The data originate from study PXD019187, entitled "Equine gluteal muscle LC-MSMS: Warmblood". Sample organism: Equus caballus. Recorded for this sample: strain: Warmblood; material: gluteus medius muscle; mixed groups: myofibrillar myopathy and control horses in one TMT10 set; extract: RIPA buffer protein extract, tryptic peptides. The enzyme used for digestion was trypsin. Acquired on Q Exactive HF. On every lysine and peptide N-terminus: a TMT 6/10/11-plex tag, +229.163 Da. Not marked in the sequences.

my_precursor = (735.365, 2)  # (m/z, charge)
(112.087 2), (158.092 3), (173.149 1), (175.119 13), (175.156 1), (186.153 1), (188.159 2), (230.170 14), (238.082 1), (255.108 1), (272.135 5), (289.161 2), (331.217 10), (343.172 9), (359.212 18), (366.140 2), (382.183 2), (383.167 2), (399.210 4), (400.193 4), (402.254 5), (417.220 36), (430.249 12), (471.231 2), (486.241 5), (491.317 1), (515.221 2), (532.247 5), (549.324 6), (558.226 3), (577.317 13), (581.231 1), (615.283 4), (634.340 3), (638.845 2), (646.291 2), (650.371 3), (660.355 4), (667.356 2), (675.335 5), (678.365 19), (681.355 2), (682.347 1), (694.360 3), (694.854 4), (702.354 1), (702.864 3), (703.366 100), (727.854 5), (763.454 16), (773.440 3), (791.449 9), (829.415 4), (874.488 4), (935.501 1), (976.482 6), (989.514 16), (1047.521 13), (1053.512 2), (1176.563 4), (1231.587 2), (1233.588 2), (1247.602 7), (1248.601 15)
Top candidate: EAFTIM(+15.99)DQNR
Probability correct: 99%
Elemental formula: C59[13C]4H101N16[15N]O21S | Calculated monoisotopic mass: 1468.7183 Da | Bonds covered: 9 of 9 | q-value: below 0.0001 | Measured neutral mass: 1468.715 Da | Order not shown by the fragments: none
What each peak is: 112.087 imm. R-17 | 158.092 y1-17 | 175.119 y1 | 230.170 intact tag | 272.135 y2-17 | 289.161 y2 | 331.217 a1 | 359.212 b1 | 399.210 y3-18 | 400.193 y3-17 | 402.254 a2 | 417.220 y3 | 430.249 b2 | 515.221 y4-17 | 532.247 y4 | 549.324 a3 | 577.317 b3 | 615.283 y5-64 | 650.371 a4 | 660.355 b4-18 | 678.365 b4 | 703.366 precursor-64^2 | 763.454 a5 | 773.440 b5-18 | 791.449 b5 | 829.415 y7-64 | 874.488 b6-64 | 976.482 y8-64 | 989.514 b7-64 | 1047.521 y9-64 | 1053.512 b7